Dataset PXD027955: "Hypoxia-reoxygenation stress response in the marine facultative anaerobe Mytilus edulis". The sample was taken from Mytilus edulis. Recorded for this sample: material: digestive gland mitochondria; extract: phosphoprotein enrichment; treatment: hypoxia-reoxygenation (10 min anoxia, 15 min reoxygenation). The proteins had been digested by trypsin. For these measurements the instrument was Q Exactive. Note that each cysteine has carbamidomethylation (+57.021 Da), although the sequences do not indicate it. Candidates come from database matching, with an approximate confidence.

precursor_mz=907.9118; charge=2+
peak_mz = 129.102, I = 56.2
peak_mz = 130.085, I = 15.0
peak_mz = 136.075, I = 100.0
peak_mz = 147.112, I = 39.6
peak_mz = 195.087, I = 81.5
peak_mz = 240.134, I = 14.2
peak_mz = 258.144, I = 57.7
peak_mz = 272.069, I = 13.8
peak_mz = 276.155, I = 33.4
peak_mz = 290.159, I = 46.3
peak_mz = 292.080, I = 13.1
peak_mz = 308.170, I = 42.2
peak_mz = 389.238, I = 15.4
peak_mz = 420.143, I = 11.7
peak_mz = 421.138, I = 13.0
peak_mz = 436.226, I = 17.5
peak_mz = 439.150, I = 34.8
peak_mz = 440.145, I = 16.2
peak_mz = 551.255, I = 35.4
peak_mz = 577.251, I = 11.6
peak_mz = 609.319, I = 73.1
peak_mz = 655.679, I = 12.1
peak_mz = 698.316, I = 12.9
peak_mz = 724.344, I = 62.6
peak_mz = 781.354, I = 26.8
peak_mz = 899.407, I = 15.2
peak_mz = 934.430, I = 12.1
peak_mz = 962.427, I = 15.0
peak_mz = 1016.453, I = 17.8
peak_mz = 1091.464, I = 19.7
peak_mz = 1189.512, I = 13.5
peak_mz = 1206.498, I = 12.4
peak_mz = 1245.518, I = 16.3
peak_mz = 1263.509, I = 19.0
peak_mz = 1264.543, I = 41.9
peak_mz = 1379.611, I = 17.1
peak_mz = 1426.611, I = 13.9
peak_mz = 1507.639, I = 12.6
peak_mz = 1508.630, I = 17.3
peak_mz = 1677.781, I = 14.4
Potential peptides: {"HGIQDFTYEN(+0.98)GYLEK": "confident"}
PTMs: deamidation on N10 | Observed mass: 1813.809 Da
Ions assigned: {"y_1 +K": 147.112, "y_2 +E": 276.155, "y_3 +L": 389.238, "y_5 +GY": 609.319, "y_6 +N(+0.98)": 724.344, "y_8 +YE": 1016.453, "y_10 +FT": 1264.543, "y_11 +D": 1379.611, "y_12 +Q": 1507.639, "y_14 +GI": 1677.781, "b_2 +HG": 195.087, "b_3 +I": 308.170, "b_4 +Q": 436.226, "b_5 +D": 551.255, "b_6 +F": 698.316, "b_8 +TY": 962.427, "b_9 +E": 1091.464, "b_10 +N(+0.98)": 1206.498, "b_11 +G": 1263.509, "b_12 +Y": 1426.611, "y_1-H2O": 129.102, "y_1-NH3": 130.085, "y_2-H2O": 258.144, "b_3-H2O": 290.159, "b_7-H2O": 781.354, "b_11-H2O": 1245.518, "a_8": 934.430, "precursor-NH3^2": 899.407, "Imm-Y": 136.075, "y_12+i": 1508.630}